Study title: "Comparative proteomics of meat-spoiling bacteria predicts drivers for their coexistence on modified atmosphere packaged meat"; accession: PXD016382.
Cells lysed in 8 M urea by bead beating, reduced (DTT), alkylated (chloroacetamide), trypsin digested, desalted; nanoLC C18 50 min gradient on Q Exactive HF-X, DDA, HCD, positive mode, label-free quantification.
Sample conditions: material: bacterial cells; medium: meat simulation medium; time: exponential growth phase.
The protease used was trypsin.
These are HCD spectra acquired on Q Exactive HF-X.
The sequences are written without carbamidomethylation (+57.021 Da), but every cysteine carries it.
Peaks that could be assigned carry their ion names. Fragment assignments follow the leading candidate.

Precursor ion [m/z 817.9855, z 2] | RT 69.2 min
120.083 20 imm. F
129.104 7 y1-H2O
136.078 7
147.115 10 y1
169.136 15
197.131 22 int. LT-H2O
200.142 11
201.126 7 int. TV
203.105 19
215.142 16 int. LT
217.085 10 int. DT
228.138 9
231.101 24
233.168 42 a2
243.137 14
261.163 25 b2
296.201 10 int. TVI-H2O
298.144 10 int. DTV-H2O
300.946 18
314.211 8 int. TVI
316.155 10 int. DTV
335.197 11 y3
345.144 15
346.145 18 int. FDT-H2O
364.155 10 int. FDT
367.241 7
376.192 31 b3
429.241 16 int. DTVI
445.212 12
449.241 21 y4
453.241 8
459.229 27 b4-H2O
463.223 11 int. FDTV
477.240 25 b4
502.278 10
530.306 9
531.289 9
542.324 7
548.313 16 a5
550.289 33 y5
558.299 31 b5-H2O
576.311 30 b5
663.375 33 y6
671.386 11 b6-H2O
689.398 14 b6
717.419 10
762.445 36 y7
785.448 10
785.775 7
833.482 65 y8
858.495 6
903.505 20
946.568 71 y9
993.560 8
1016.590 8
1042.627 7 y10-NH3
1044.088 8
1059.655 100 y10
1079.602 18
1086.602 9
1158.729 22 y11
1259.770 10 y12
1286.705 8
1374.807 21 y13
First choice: LFDTVIIAVLTNTSK 75% / IFDTVIIAVLTNTSK 25%
Mass alone cannot separate the I and L versions.